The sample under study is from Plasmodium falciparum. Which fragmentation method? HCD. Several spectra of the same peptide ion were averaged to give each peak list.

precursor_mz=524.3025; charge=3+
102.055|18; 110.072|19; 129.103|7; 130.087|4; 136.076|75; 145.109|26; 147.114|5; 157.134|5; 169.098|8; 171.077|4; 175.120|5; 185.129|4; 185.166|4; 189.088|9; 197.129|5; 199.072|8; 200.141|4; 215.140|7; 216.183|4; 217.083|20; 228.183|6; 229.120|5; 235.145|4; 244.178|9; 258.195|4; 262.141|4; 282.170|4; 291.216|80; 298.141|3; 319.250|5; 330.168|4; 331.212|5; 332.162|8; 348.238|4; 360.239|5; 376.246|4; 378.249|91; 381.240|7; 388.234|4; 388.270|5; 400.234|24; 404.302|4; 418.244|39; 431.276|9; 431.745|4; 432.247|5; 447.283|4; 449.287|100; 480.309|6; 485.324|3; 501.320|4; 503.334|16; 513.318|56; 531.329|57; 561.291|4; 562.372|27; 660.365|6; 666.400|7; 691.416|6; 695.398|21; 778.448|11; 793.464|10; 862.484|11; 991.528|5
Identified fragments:
| m/z | ion |
|---|---|
| 102.06 | imm. E |
| 136.08 | imm. Y |
| 145.11 | intact tag |
| 157.13 | int. IA-CO |
| 185.13 | int. IA |
| 189.09 | int. SE-CO |
| 199.07 | int. SE-H2O |
| 216.18 | a1 |
| 217.08 | int. SE |
| 244.18 | b1 |
| 291.22 | y1 |
| 330.17 | int. SEI |
| 331.21 | b2 |
| 360.24 | y2-H2O |
| 378.25 | y2 |
| 400.23 | b3-H2O |
| 418.24 | b3 |
| 431.28 | y3-H2O |
| 449.29 | y3 |
| 503.33 | a4 |
| 513.32 | b4-H2O |
| 531.33 | b4 |
| 562.37 | y4 |
| 691.42 | y5 |
| 778.45 | y6 |
| 793.46 | b6 |
| 862.48 | b7-H2O |
| 991.53 | b8-H2O |
Sequence: [iTRAQ4plex]-VSSIYVSEIASK[iTRAQ4plex]
Probability correct: 0.99
Not ruled out: none
Elemental formula: C65[13C]6H119N15[15N]2O22 | Theoretical neutral mass: 1569.8858 Da | Bonds covered: 10 of 11